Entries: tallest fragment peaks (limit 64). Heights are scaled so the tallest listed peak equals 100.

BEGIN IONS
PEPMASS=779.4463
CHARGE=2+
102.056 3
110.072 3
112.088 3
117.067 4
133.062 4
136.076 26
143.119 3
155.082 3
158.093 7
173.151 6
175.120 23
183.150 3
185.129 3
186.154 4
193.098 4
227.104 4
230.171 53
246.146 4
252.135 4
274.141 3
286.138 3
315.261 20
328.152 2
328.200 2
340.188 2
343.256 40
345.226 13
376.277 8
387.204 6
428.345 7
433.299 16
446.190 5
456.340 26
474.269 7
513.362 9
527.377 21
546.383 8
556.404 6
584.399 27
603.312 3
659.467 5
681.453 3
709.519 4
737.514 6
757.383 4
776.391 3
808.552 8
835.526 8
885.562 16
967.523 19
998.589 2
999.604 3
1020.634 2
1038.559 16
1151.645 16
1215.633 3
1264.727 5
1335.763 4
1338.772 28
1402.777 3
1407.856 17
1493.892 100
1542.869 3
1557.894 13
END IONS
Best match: (+229.16)-LIAPIAM(+15.99)EEGLR (prob. 99%)
Calculated monoisotopic mass: 1556.8799 Da
Mass error: -1.2 ppm
Bonds covered: 9 of 11
From protein: Elongation factor Tu (tuf1, Q0K5Z9)
Species: Cupriavidus necator
Stretches of unproven order: P4-I5, G10-L11
Assigned peaks: 102.056 -> immonium E, 112.088 -> immonium R-NH3, 158.093 -> y1-NH3, 175.120 -> y1, 230.171 -> cleaved tag, 315.261 -> a1, 328.200 -> y3-NH3, 343.256 -> b1, 345.226 -> y3, 428.345 -> a2, 456.340 -> b2, 474.269 -> y4, 527.377 -> b3, 603.312 -> y5, 709.519 -> a5, 737.514 -> b5, 757.383 -> y7-CH4SO, 808.552 -> b6, 967.523 -> y9-CH4SO, 1020.634 -> b8-CH4SO, 1038.559 -> y10-CH4SO, 1151.645 -> y11-CH4SO, 1557.894 -> p

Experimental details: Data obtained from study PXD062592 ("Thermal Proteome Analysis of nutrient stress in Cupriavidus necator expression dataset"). The sample derives from Cupriavidus necator H16. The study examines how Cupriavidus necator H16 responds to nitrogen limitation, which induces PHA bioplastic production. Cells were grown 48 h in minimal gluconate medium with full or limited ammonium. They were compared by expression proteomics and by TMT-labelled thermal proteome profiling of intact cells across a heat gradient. Experimental condition: strain: H16; material: cells. Proteolysis was carried out with trypsin. Mass spectrometer used: Q Exactive. Note that fragments of known charge are reported as if singly charged.